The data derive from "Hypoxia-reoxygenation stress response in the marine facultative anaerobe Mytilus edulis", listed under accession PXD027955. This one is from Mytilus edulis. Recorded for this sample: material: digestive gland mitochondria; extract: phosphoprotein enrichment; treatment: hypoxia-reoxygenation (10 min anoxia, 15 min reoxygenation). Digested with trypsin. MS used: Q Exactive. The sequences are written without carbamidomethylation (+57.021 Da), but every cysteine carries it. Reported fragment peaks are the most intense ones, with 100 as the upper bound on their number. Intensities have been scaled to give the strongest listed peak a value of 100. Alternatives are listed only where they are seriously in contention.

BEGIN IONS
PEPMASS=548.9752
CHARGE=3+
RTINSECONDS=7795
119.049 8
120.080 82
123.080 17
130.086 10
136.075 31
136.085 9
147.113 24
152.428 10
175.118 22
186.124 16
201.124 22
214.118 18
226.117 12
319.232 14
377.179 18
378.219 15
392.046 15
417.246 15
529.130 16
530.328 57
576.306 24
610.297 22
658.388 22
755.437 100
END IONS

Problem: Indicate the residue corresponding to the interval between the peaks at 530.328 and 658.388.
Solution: They sit 128.060 apart, and that matches glutamine (Q) (residue mass 128.059).

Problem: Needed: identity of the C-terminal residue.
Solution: It is arginine (R).

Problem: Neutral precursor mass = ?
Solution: 1643.904 Da, where the mass equals 3 times (m/z − 1.00728).

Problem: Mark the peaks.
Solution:
175.12,y1
417.25,y3
530.33,y4
658.39,y5
755.44,y6
378.22,y6(2+)
214.12,b2
377.18,b3
186.12,a2
226.12,int(PQ)
120.08,imm(F)
136.08,imm(Y)

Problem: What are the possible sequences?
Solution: NVYIFPGVPQLLER [0.99]

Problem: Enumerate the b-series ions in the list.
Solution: b2 and b3.